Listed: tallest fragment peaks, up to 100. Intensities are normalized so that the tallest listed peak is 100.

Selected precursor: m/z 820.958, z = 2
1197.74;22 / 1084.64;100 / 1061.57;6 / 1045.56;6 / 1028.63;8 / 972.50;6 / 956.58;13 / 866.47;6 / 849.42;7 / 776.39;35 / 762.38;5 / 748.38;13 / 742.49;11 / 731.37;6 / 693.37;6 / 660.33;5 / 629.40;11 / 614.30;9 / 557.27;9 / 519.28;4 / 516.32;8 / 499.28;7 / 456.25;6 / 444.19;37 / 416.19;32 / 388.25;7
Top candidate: AE[Dehydrated]GGFLGADVILQQLK - probable
Mods: dehydration on E2 | Molecular formula: C75H121N19O22 | Order taken from the database: A1-F5, D9-V10, Q14-K16
Assigned peaks: 1084.64 (y10); 444.19 (b5); 416.19 (a5); 1197.74 (y11); 956.58 (y8); 629.40 (y5); 742.49 (y6); 557.27 (b6); 614.30 (b7); 516.32 (y4); 499.28 (y4-NH3); 388.25 (y3)

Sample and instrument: Material from Arabidopsis thaliana was analysed. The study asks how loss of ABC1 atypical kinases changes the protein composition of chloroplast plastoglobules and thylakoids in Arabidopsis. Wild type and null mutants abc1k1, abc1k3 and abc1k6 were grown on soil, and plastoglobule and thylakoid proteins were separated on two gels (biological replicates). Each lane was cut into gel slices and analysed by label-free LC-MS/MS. Conditions of this sample: strain: Col-0; time: 2.5 weeks growth; medium: soil, 16 hour photoperiod. The digestion used trypsin. Instrument of acquisition: Q Exactive.